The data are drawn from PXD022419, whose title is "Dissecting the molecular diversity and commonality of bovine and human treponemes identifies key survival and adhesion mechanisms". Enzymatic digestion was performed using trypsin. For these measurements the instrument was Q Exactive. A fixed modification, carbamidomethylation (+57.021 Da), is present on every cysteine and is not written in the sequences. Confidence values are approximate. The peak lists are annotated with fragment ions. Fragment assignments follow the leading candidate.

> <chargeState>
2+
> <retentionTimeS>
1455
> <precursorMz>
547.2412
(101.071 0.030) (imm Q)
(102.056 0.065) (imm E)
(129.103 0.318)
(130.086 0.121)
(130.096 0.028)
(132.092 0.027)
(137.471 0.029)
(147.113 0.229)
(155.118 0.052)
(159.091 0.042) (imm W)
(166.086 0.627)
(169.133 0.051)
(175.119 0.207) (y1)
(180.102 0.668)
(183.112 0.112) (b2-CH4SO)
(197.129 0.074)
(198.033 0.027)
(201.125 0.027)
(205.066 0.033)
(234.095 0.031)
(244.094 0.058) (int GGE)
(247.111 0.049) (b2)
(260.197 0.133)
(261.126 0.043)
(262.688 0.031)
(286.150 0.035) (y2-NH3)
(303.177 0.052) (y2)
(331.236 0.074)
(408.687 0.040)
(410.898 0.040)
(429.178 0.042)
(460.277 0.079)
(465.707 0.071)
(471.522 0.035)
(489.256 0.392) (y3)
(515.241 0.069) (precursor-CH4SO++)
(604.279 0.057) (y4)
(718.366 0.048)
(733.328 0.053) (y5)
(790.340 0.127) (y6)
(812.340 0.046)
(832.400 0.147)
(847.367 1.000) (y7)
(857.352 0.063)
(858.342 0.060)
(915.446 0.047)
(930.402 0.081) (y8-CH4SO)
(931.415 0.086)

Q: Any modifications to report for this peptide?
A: Yes. The peptide carries the following: oxidation on M2.

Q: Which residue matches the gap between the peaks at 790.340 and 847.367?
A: Peak-to-peak difference 57.027; matches glycine (G), residue mass 57.021.

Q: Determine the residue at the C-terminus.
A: It is arginine (R).

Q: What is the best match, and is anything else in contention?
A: VM(+15.99)GGEDWQR
Confidence in the match: confident, 99%
Probably mixed in: LM(+15.99)NEEEALK/2 at m/z 546.77, with y1 147.113, y2 260.197, b2 261.126, y3 331.236, y4 460.277, y6 718.366, y7 832.400